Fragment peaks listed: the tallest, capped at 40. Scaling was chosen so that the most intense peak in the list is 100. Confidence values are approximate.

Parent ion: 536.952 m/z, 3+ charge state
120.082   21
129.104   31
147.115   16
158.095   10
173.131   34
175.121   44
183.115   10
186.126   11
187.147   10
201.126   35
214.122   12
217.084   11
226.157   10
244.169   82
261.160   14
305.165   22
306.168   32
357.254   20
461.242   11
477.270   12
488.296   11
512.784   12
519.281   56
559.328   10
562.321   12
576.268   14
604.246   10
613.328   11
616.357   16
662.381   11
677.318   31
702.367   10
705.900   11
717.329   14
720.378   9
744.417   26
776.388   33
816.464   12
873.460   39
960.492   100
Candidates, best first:
1) SKQFQTIVTDAENK | high, 99%
PTMs: none
Bonds covered: 7 of 13
Order not shown by the fragments: S1-T6, A11-E12
Ion assignments:
120.082   21 <Imm-F>
129.104   31 <y1-H2O>
147.115   16 <y1>
158.095   10 <?>
173.131   34 <?>
175.121   44 <?>
183.115   10 <?>
186.126   11 <?>
187.147   10 <?>
201.126   35 <?>
214.122   12 <?>
217.084   11 <?>
226.157   10 <?>
244.169   82 <?>
261.160   14 <y2>
305.165   22 <?>
306.168   32 <?>
357.254   20 <?>
461.242   11 <y4>
477.270   12 <?>
488.296   11 <?>
512.784   12 <?>
519.281   56 <?>
559.328   10 <?>
562.321   12 <?>
576.268   14 <y5>
604.246   10 <?>
613.328   11 <?>
616.357   16 <?>
662.381   11 <?>
677.318   31 <y6>
702.367   10 <b6-H2O>
705.900   11 <?>
717.329   14 <?>
720.378   9 <b6>
744.417   26 <?>
776.388   33 <y7>
816.464   12 <?>
873.460   39 <?>
960.492   100 <?>

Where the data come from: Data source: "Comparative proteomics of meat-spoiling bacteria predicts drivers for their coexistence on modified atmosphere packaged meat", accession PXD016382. Conditions of this sample: material: bacterial cells; medium: meat simulation medium; time: exponential growth phase. Digestion was done with trypsin. These are HCD spectra acquired on Q Exactive HF-X.